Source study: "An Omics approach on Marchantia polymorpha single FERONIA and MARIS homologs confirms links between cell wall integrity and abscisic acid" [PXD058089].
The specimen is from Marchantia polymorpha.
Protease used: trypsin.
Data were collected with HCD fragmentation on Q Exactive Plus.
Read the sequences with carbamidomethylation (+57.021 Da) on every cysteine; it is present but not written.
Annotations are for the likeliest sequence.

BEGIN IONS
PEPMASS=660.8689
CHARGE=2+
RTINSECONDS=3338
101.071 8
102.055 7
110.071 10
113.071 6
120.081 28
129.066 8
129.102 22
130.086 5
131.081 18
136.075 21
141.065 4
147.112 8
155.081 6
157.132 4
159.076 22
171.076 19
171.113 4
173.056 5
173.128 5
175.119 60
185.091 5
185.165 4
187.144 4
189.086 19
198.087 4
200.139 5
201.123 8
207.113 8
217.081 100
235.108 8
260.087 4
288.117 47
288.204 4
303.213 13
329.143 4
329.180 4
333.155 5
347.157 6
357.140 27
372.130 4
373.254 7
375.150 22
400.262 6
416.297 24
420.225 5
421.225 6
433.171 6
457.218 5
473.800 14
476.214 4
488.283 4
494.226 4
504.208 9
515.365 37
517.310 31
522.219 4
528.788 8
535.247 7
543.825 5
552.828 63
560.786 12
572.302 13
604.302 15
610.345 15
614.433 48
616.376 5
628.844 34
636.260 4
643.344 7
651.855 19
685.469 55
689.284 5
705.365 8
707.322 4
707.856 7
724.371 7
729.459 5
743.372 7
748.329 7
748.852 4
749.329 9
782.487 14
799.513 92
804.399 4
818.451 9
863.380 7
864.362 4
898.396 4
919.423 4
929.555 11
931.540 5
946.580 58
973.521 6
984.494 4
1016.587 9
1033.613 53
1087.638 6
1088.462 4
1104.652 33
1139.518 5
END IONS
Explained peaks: 175.119 (y1), 303.213 (y2), 416.297 (y3), 515.365 (y4), 614.433 (y5), 685.469 (y6), 799.513 (y7), 400.262 (y7²⁺), 946.580 (y8), 1033.613 (y9), 517.310 (y9²⁺), 1104.652 (y10), 552.828 (y10²⁺), 610.345 (y11²⁺), 217.081 (b2), 288.117 (b3), 375.150 (b4), 522.219 (b5), 636.260 (b6), 782.487 (y7-NH3), 929.555 (y8-NH3), 1016.587 (y9-NH3), 543.825 (y10-H2O²⁺), 357.140 (b4-H2O), 504.208 (b5-H2O), 689.284 (b7-H2O), 189.086 (a2), 347.157 (a4), 494.226 (a5), 651.855 (p-H2O²⁺), 131.081 (int(AS-CO)), 141.065 (int(AS-H2O)), 159.076 (int(AS)), 171.113 (int(AV)), 207.113 (int(SF-CO)), 235.108 (int(SF)), 333.155 (int(FNA)), 120.081 (immonium F)
Best match: TDASFNAVVLKR - high, 99%
Modifications: none
Theoretical neutral mass: 1319.7197 Da
Precursor mass error: +2.6 ppm
Matched intensity: 68%
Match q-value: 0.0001
Observed mass: 1319.723 Da